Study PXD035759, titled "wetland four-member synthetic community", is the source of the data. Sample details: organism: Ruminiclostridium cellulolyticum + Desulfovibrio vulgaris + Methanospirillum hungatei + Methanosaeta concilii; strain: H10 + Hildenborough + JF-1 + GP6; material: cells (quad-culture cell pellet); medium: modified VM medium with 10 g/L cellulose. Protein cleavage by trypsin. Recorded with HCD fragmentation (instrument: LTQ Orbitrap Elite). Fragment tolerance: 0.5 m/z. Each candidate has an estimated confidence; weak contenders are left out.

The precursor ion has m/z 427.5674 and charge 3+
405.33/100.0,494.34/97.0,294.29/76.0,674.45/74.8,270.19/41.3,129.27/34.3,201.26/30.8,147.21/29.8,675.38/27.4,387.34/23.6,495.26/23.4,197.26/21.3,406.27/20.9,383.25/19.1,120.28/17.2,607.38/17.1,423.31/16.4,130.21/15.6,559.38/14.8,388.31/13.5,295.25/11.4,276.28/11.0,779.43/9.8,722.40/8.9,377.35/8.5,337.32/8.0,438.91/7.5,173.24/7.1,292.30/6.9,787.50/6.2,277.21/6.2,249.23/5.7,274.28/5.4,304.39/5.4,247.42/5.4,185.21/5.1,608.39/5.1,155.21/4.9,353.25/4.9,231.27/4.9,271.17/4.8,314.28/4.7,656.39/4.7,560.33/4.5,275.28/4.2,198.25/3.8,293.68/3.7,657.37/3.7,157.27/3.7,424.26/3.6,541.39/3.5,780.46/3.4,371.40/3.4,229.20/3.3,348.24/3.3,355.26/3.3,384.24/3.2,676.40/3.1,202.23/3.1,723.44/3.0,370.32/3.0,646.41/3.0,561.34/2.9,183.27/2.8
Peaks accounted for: 147.21: y1 +K; 294.29: y2 +F; 423.31: y3 +E; 494.34: y4 +A; 607.38: y5 +I; 304.39: y5^2; 722.40: y6 +D; 779.43: y7 +G; 438.91: y8^2 +P; 292.30: b2 +KY; 405.33: b3 +L; 559.38: b5 +PG; 674.45: b6 +D; 787.50: b7 +I; 129.27: y1-H2O; 276.28: y2-H2O; 387.34: b3-H2O; 541.39: b5-H2O; 656.39: b6-H2O; 377.35: a3; 120.28: Imm-F; 424.26: y3 13C; 560.33: b5 13C; 608.39: y5 13C; 675.38: b6 13C; 723.44: y6 13C; 780.46: y7 13C
Leading candidate: KYLPGDIAEFK (99%)
Mods: none; Precursor error: -0.7 ppm; Matched intensity: 66%; Cleavages seen: 9 of 10; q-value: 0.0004; Protein's organism: Ruminiclostridium cellulolyticum; Neutral mass: 1279.680 Da; Residues the ladder does not order: K1-Y2